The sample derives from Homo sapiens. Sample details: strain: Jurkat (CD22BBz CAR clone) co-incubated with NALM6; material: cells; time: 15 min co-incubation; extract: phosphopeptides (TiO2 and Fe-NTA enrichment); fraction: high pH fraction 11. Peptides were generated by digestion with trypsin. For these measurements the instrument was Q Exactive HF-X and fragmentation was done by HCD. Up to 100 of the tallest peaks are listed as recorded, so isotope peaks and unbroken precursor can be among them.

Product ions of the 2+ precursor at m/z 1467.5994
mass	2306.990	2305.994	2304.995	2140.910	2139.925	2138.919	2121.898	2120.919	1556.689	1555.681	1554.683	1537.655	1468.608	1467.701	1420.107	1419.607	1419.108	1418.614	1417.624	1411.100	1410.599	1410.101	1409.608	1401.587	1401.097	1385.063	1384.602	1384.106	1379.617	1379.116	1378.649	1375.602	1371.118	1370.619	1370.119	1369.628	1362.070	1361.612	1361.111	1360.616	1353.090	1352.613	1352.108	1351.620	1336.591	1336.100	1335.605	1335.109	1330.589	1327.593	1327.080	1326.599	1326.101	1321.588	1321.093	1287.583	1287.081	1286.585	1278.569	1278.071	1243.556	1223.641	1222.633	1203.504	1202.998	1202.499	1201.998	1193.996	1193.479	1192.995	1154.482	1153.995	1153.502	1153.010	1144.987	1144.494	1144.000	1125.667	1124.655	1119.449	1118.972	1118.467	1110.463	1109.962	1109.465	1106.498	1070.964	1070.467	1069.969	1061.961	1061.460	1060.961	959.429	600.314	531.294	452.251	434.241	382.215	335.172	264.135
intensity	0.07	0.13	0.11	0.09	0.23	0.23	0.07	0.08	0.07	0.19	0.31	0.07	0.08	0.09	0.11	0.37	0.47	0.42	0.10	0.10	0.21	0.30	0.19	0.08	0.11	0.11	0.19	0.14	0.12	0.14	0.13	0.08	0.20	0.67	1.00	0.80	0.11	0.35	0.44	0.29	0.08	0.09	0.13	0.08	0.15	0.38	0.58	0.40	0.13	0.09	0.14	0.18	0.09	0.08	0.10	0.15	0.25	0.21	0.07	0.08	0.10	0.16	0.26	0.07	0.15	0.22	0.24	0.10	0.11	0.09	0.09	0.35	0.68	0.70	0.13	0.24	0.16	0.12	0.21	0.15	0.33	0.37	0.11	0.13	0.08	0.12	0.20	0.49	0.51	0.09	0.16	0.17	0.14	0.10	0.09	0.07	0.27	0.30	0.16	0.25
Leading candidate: S[Phospho]PPAVPS[Phospho]PPSSTDHSSHFSNFNDNSR[Label:13C(6)]
Estimated probability: 90%
Competing matches: n/a
Elemental formula: C111[13C]6H172N36O49P2 | Theoretical neutral mass: 2933.1750 Da | Precursor error: +3.1 ppm | Matched intensity: 54% | Bond coverage: 10 of 25 | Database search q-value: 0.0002 | From protein: Probable helicase with zinc finger domain (HELZ, P42694) | Location: 1614-1639 | Species: Homo sapiens | Observed mass: 2933.184 Da
Fragment annotation: b3-98 at 264.135 | b4-98 at 335.172 | y3 at 382.215 | b5-98 at 434.241 | b6-98 at 531.294 | y8 at 959.429 | y19-18^2+ at 1060.961 | y19-18^2+ isotope at 1061.460 | y19-18^2+ 2nd isotope at 1061.961 | y19^2+ at 1069.969 | y19^2+ isotope at 1070.467 | y19^2+ 2nd isotope at 1070.964 | y9 at 1106.498 | y21-98^2+ at 1153.010 | y21-98^2+ isotope at 1153.502 | y21-98^2+ 2nd isotope at 1153.995 | y21-18^2+ at 1192.995 | y21-17^2+ at 1193.479 | y21^2+ at 1201.998 | y21^2+ isotope at 1202.499 | y21^2+ 2nd isotope at 1202.998 | y21^2+ 3rd isotope at 1203.504 | y10 at 1243.556 | y24-98^2+ at 1286.585 | y24-98^2+ isotope at 1287.081 | y24-98^2+ 2nd isotope at 1287.583 | y11 at 1330.589 | y25-98^2+ at 1335.109 | y25-98^2+ isotope at 1335.605 | y25-98^2+ 2nd isotope at 1336.100 | y25-98^2+ 3rd isotope at 1336.591 | y25^2+ at 1384.106 | y25^2+ isotope at 1384.602 | y12 at 1417.624 | prec-98^2+ at 1418.614 | prec-98^2+ isotope at 1419.108 | prec-98^2+ 2nd isotope at 1419.607 | prec-98^2+ 3rd isotope at 1420.107 | y13-17 at 1537.655 | y13 at 1554.683 | y13 isotope at 1555.681 | y13 2nd isotope at 1556.689 | y19-18 at 2120.919 | y19 at 2138.919 | y19 isotope at 2139.925 | y19 2nd isotope at 2140.910 | y21-98 at 2304.995 | y21-98 isotope at 2305.994 | y21-98 2nd isotope at 2306.990